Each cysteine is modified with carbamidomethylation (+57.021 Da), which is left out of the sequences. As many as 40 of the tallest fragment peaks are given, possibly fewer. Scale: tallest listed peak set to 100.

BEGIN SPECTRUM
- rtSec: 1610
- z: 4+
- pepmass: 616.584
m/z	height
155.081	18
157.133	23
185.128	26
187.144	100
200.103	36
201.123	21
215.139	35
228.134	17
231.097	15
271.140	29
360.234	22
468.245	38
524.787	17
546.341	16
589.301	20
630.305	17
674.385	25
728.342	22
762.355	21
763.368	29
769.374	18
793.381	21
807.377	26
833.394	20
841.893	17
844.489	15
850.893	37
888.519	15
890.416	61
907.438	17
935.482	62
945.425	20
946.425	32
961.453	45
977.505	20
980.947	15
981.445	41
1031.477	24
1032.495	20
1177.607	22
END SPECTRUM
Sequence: TLTGKTITLEVESSDTIDNVKAK - toss-up, 60%
Peaks accounted for: a2 187.144; y2-NH3 201.123; b2 215.139; y11^2+ 589.301; y6 674.385; y8 888.519; y11 1177.607

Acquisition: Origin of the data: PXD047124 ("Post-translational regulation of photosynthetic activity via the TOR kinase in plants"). The specimen is from Nicotiana benthamiana. The sample: material: leaf; treatment: vehicle (DMSO). Proteins were proteolysed with trypsin. Tandem mass spectra were obtained on Q Exactive by means of HCD fragmentation.